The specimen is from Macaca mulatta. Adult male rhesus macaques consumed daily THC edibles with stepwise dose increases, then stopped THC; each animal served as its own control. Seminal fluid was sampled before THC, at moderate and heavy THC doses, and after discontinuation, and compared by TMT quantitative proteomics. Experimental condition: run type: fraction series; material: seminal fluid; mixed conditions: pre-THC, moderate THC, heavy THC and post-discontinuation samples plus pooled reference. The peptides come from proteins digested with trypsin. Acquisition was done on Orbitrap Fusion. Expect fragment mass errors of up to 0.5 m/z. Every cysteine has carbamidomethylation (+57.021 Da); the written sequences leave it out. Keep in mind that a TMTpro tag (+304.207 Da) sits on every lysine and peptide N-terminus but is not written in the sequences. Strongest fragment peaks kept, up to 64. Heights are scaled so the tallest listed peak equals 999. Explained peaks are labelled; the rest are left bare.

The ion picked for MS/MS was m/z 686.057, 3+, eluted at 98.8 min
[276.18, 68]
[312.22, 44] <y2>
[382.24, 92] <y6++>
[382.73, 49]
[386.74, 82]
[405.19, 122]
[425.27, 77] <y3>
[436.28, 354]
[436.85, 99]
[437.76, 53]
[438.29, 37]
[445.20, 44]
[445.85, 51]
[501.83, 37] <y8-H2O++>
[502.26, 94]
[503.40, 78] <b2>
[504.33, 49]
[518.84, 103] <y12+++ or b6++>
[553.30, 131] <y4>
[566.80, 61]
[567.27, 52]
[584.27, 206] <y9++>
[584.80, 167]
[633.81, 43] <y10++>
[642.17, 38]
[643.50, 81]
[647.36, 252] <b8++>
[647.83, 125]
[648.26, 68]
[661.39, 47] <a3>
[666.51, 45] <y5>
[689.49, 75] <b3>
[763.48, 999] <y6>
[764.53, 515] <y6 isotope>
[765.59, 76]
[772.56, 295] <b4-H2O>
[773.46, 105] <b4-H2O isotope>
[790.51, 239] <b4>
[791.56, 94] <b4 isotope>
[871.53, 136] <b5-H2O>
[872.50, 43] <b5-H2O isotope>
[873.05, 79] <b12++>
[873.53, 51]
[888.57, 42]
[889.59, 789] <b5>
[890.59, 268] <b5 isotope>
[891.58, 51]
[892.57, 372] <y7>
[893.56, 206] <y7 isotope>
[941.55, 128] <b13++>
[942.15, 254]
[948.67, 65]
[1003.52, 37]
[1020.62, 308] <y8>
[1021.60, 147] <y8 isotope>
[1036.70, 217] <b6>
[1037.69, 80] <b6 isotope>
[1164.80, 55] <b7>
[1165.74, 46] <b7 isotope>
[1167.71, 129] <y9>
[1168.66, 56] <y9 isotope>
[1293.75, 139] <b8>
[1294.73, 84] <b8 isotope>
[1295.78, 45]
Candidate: VVWTVFQEPIQLHR
Probability correct: 99%
Other candidates: none
PTMs: only the fixed ones | Matched intensity: 74% | Bond coverage: 12 of 13 | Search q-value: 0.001